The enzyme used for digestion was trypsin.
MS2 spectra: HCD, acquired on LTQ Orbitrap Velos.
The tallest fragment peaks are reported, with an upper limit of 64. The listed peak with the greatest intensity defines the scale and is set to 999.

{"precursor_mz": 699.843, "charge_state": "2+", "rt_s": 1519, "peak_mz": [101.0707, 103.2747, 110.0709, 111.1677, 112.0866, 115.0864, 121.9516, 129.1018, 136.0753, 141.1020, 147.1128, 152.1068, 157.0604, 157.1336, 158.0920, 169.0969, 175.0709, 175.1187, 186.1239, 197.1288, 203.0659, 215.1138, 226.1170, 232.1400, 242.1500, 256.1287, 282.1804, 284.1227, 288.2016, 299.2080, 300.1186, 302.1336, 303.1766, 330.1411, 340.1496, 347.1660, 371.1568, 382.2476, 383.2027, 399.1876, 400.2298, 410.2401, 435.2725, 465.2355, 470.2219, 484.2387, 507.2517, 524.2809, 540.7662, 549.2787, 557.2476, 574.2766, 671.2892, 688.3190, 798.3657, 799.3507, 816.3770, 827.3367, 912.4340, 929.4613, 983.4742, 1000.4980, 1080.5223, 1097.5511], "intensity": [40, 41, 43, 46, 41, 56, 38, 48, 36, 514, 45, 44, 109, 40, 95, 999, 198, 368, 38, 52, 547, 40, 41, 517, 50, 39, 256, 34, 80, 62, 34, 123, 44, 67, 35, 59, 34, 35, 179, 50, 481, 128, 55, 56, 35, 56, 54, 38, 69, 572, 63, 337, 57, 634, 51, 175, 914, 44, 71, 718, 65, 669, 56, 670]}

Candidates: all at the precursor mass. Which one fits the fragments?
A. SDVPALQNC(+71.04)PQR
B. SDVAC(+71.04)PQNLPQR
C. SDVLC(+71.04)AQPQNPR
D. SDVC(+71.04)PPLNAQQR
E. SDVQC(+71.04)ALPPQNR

A, which is SDVPALQNC(+71.04)PQR.

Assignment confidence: 0.90
Peak assignments: 101.0707 immonium Q, 112.0866 immonium R-NH3, 141.1020 int. PA-CO, 158.0920 y1-NH3, 169.0969 int. PA, 175.0709 a2, 175.1187 y1, 197.1288 int. VP, 203.0659 b2, 226.1170 int. PQ, 242.1500 int. LQ, 282.1804 int. PAL, 284.1227 b3-H2O, 302.1336 b3, 303.1766 y2, 383.2027 y3-NH3, 399.1876 b4, 400.2298 y3, 410.2401 int. PALQ, 465.2355 y7²⁺, 470.2219 b5, 524.2809 int. PALQN, 540.7662 y9-NH3²⁺, 549.2787 y9²⁺, 557.2476 y4-NH3, 574.2766 y4, 671.2892 y5-NH3, 688.3190 y5, 799.3507 y6-NH3, 816.3770 y6, 912.4340 y7-NH3, 929.4613 y7, 983.4742 y8-NH3, 1000.4980 y8, 1080.5223 y9-NH3, 1097.5511 y9